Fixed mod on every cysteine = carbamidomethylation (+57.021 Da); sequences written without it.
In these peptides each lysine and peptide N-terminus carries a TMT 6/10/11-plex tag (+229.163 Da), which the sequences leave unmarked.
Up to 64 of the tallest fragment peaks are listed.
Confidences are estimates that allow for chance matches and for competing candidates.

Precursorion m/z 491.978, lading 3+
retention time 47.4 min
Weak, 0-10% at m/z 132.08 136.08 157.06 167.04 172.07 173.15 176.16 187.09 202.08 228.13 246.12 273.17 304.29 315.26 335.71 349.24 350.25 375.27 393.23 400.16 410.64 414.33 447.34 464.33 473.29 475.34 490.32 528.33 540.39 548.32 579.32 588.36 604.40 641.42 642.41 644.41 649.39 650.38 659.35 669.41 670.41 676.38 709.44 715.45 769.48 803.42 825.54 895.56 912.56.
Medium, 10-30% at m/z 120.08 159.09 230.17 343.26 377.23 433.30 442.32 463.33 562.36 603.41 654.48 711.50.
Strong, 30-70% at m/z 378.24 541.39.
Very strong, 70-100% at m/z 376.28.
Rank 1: IVVLGNSWK
Est. probability: 99%
Mods: only the fixed ones; Chemical formula: C64[13C]8H118N14[15N]2O16; Calculated mass: 1472.9121 Da; Intensity explained: 53%
Fragment matches:
376.28 → y1
562.36 → y2
649.39 → y3
343.26 → b1
442.32 → b2
541.39 → b3
654.48 → b4
711.50 → b5
825.54 → b6
273.17 → y2-17(2+)
803.42 → y5-17
315.26 → a1
414.33 → a2
172.07 → GN internal
202.08 → NS internal
159.09 → imm W
230.17 → cleaved tag

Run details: Species sampled: Rattus norvegicus. Sample details: material: adenohypophysis; multiplexed conditions: negative control and GnRH (gonadorelin) treated. enzyme=trypsin. MS/MS on Q Exactive HF, fragmentation by HCD.